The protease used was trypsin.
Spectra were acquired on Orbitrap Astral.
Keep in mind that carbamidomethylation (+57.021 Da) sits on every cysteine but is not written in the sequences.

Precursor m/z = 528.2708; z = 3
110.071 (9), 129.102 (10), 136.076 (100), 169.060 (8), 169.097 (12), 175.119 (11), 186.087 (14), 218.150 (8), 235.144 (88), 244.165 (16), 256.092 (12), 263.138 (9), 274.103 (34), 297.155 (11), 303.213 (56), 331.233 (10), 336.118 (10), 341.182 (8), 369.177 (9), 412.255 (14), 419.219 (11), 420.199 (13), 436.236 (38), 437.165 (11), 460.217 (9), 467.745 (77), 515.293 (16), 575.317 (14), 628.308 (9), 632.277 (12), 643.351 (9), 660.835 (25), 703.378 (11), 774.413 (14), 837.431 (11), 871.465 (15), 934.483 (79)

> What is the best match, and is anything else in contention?
VYGDTIPGHQPDKR
Chance of being right: 99%

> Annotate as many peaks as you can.
- 136.076: imm Y
- 235.144: a2
- 934.483: y8
- 467.745: y8++
- 303.213: y2
- 274.103: int(GDT)
- 660.835: y12++
- 515.293: y4
- 420.199: int(PGHQ)
- 256.092: int(GDT-H2O)
- 632.277: int(PGHQPD)
- 175.119: y1
- 419.219: y7++
- 437.165: int(YGDT)
- 837.431: y7
- 336.118: int(YGD)
- 643.351: y5
- 110.071: imm H
- 263.138: b2
- 341.182: int(PDK)

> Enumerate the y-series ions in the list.
y1, y2, y4, y5, y7, y8 and y12.

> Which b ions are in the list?
b2.